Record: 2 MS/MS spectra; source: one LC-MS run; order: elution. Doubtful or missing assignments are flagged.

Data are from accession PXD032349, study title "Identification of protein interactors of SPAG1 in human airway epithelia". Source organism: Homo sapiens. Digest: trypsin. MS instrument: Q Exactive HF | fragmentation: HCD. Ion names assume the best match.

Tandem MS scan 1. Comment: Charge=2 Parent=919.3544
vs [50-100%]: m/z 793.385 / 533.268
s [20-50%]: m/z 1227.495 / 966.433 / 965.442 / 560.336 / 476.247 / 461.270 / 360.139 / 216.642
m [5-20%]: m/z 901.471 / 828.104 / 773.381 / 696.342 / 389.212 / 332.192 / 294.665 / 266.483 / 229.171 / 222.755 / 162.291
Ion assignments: no ion series assigned
Suggested sequence: no confident match

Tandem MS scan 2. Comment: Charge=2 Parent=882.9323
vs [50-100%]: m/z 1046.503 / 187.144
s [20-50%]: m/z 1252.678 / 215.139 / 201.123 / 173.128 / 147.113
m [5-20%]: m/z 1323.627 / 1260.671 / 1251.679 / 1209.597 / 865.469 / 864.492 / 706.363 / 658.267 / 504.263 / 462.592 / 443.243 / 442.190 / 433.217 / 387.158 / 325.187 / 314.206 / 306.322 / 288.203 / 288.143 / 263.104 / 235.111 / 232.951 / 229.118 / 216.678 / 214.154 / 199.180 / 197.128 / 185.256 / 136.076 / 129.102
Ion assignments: {"y1-H2O": 129.102, "y1": 147.113, "a2": 187.144, "b2-H2O": 197.128, "internal-ID-CO": 201.123, "b2": 215.139, "internal-ID": 229.118, "internal-DF": 263.104, "internal-PNET": 442.190, "y4": 504.263, "internal-PNETTD": 658.267, "y6": 706.363, "y9": 1046.503}
Suggested sequence: TIIDFEPNETTDLEK, probability 90%
Molecular formula: C77H121N17O30
Backbone bonds with an ion: 5 of 14